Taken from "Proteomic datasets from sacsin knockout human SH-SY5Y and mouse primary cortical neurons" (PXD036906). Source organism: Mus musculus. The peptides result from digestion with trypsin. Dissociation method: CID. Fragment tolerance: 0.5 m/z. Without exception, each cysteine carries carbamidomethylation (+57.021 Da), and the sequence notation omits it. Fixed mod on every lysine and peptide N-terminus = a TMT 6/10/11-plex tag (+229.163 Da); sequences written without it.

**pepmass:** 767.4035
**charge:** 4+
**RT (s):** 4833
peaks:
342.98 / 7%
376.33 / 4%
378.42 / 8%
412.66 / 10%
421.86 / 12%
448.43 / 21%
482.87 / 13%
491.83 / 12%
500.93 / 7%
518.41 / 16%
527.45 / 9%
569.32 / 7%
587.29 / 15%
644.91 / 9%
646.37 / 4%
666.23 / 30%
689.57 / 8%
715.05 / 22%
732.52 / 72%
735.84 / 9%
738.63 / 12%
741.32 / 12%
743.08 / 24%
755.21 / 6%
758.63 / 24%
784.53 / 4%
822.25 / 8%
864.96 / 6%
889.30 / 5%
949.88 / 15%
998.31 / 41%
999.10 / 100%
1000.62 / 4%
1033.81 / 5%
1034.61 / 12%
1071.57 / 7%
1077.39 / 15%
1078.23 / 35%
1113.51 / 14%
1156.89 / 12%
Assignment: AAASGPASASAPAAEILLT[+79.9663]PAREERPPR, probability 0.90
Monoisotopic mass: 3065.5862 Da; Mass error: -0.4 ppm; Protein: Integral membrane protein 2C (Itm2c, Q91VK4); Residues: 21-48; Precursor neutral mass: 3065.585 Da
Assignments:
b7²⁺	378.42
b8²⁺	421.86
b10²⁺	500.93
b5-H2O	569.32
b5	587.29
y10²⁺	644.91
y17³⁺	666.23
precursor-H3PO4⁴⁺	743.08
b7	755.21
y16²⁺ or y17-H3PO4²⁺	949.88
y17²⁺	998.31
b10	1000.62
b11	1071.57
y19²⁺	1077.39
y20²⁺	1113.51
y21²⁺	1156.89